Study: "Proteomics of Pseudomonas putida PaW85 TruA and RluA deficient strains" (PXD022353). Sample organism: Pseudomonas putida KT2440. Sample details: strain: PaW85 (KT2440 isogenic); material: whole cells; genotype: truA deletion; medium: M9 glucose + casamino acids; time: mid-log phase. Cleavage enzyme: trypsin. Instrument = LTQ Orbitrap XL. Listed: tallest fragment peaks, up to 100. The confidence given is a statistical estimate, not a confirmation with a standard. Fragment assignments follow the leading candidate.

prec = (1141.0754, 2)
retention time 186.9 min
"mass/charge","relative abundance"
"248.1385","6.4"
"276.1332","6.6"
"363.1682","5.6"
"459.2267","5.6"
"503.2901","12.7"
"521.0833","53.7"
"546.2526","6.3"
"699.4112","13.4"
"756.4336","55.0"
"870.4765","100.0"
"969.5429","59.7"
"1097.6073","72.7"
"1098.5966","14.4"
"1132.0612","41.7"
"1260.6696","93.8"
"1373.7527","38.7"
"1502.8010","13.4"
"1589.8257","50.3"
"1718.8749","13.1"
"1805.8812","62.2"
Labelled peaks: {"870.48": "y8", "1260.67": "y11", "1097.61": "y10", "1805.88": "y16", "969.54": "y9", "756.43": "y7", "1589.83": "y14", "1132.06": "parent-18^2+", "1373.75": "y12", "699.41": "y6", "1502.80": "y13", "1718.87": "y15", "503.29": "y4", "276.13": "b2", "248.14": "a2", "546.25": "b5-17", "363.17": "b3", "459.23": "b4-17"}
Interpretation: QFSLSESELYQVNGPVNLTR
Match probability: 0.99
Modified residues: none; Chemical formula: C100H157N27O34; Theoretical neutral mass: 2280.1386 Da; Precursor error: -1.0 ppm; Backbone bonds with an ion: 14 of 19; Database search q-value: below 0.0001; Organism: Pseudomonas putida; Measured neutral mass: 2280.136 Da; Stretches of unproven order: Q1-F2, P15-V16, N17-R20